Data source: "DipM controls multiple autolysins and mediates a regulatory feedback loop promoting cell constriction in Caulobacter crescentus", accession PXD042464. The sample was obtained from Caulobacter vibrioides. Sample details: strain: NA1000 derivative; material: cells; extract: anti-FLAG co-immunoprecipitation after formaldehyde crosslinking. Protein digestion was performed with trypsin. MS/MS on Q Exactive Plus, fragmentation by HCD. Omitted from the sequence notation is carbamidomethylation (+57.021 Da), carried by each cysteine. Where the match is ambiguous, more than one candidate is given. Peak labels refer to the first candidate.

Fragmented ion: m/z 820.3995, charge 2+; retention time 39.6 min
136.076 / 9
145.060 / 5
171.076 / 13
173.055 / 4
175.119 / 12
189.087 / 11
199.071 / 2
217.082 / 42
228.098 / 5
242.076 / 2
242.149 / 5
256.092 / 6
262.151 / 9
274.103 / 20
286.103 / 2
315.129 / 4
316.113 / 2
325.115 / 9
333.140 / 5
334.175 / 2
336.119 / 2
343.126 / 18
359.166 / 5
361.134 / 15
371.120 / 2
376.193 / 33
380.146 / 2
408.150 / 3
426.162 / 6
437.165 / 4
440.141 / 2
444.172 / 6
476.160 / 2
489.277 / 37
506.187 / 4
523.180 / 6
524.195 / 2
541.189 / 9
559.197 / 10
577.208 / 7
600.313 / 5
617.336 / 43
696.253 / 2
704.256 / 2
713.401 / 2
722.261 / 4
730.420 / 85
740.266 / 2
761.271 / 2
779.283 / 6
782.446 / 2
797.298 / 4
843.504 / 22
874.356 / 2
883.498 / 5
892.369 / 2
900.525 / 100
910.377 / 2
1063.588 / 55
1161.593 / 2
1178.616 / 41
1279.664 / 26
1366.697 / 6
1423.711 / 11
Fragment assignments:
| m/z | ion |
|---|---|
| 175.12 | y1 +R |
| 262.15 | y2 +S |
| 376.19 | y3 +N |
| 489.28 | y4 +I |
| 617.34 | y5 +Q |
| 730.42 | y6 +L |
| 843.50 | y7 +I |
| 900.53 | y8 +G |
| 1063.59 | y9 +Y |
| 1178.62 | y10 +D |
| 1279.66 | y11 +T |
| 1366.70 | y12 +S |
| 1423.71 | y13 +G |
| 217.08 | b2 +TD |
| 274.10 | b3 +G |
| 361.13 | b4 +S |
| 577.21 | b6 +TD |
| 740.27 | b7 +Y |
| 797.30 | b8 +G |
| 910.38 | b9 +I |
| 359.17 | y3-NH3 |
| 600.31 | y5-NH3 |
| 883.50 | y8-NH3 |
| 1161.59 | y10-NH3 |
| 199.07 | b2-H2O |
| 256.09 | b3-H2O |
| 343.13 | b4-H2O |
| 444.17 | b5-H2O |
| 559.20 | b6-H2O |
| 722.26 | b7-H2O |
| 779.28 | b8-H2O |
| 892.37 | b9-H2O |
| 189.09 | a2 |
| 333.14 | a4 |
| 145.06 | int(GS) |
| 173.06 | int(DG) |
| 242.15 | int(LQ) |
| 334.18 | int(YGI) |
| 336.12 | int(DYG) |
| 380.15 | int(TDY) |
| 437.17 | int(TDYG) |
| 136.08 | immonium Y |
Peptide call: TDGSTDYGILQINSR
Certainty: 99%
Elemental formula: C68H110N20O27; Precursor error: -0.3 ppm; Explained intensity: 89%